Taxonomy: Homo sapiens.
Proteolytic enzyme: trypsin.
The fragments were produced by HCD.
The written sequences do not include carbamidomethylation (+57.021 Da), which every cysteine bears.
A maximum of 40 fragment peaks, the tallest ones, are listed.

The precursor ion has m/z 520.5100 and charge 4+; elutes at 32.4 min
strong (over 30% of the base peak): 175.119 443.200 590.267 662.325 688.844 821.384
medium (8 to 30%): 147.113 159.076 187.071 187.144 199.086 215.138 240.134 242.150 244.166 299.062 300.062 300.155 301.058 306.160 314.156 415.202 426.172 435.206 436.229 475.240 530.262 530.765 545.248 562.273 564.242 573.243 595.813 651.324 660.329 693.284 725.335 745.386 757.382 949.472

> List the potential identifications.
[+43.0058]-RNEFLGELQKKEEEMR, fairly high

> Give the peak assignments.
{"y1": 175.119, "y2": 306.160, "y3": 435.206, "y4": 564.242, "y5": 693.284, "y6": 821.384, "y7": 949.472, "y7²⁺": 475.240, "y9²⁺": 595.813, "y10²⁺": 660.329, "y11²⁺": 688.844, "y12²⁺": 745.386, "b2": 314.156, "b3": 443.200, "b4": 590.267, "y8-H2O²⁺": 530.262, "y8-NH3²⁺": 530.765, "y10-H2O²⁺": 651.324, "b3-NH3": 426.172, "b4-NH3": 573.243, "a3": 415.202, "a4": 562.273, "GE-CO internal": 159.076, "GE internal": 187.071, "LQ internal": 242.150, "LGE internal": 300.155}

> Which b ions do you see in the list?
b2, b3 and b4.

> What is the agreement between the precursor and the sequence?
Theoretical m/z 520.5126; mass error -5.1 ppm.